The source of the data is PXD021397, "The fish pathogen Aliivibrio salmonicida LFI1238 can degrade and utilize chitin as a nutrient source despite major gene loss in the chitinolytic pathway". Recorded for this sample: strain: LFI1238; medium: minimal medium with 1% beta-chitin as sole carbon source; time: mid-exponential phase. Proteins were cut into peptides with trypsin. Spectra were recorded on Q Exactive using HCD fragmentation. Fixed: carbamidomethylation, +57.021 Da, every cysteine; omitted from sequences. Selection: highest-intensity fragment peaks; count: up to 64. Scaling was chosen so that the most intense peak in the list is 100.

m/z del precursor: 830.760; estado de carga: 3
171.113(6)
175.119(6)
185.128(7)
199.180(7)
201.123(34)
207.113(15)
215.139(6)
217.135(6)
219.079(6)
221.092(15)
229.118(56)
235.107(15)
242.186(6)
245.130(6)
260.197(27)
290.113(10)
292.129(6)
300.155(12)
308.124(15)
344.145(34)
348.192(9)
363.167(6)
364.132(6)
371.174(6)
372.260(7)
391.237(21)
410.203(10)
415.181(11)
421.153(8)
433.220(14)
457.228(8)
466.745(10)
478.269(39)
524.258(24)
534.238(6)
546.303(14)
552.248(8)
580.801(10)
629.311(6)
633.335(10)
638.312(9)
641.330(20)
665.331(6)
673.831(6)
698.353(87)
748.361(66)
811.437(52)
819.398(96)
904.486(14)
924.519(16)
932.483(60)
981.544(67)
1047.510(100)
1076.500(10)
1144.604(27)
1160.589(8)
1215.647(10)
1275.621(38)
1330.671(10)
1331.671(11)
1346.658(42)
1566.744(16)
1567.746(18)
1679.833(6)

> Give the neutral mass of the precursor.
That works out to 2489.258 Da: (m/z − 1.00728) × 3.

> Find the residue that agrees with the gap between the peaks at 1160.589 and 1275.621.
They sit 115.032 apart, and that matches aspartate (D) (residue mass 115.027).

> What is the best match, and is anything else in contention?
* RFELSDAIDLDAYGLIGYSMLK [firm, 99%]

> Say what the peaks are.
b9 at 1047.510, b7 at 819.398, y6 at 698.353, y9 at 981.544, b6 at 748.361, b8 at 932.483, int. ID at 229.118, y7 at 811.437, b12 at 1346.658, y4 at 478.269, b11 at 1275.621, int. LS at 201.123, int. DLD at 344.145, y2 at 260.197, y10 at 1144.604, b9²⁺ at 524.258, y3 at 391.237, y5 at 641.330, b14 13C at 1567.746, b14 at 1566.744, y8 at 924.519, int. AY-CO at 207.113, int. AY at 235.107, int. YG at 221.092, int. GYS at 308.124, b4 at 546.303, a8 at 904.486, b3 at 433.220, int. DAI at 300.155, int. DAID at 415.181, y12 13C at 1331.671, y12 at 1330.671, b5 at 633.335, y11 at 1215.647, b10²⁺ at 580.801, b7²⁺ at 410.203, int. GYS-H2O at 290.113, b8²⁺ at 466.745, b11²⁺ at 638.312, b10 at 1160.589, int. IDLD at 457.228, int. AI at 185.128, int. SM at 219.079, b12²⁺ at 673.831, int. GL at 171.113, b11-H2O²⁺ at 629.311, b15 at 1679.833, int. ML at 245.130, int. ML-CO at 217.135, int. AYG at 292.129, y2-H2O at 242.186

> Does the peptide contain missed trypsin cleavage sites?
Missed after R1; count 1.

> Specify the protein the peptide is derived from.
Outer membrane protein (VSAL_I1475, B6EL61), residues 133 to 154.

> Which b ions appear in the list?
b3, b4, b5, b6, b7, b8, b9, b10, b11, b12, b14 and b15.

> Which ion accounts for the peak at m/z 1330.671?
The ion y12 accounts for m/z 1330.671: the last 12 residues (DAYGLIGYSMLK), charge 1+.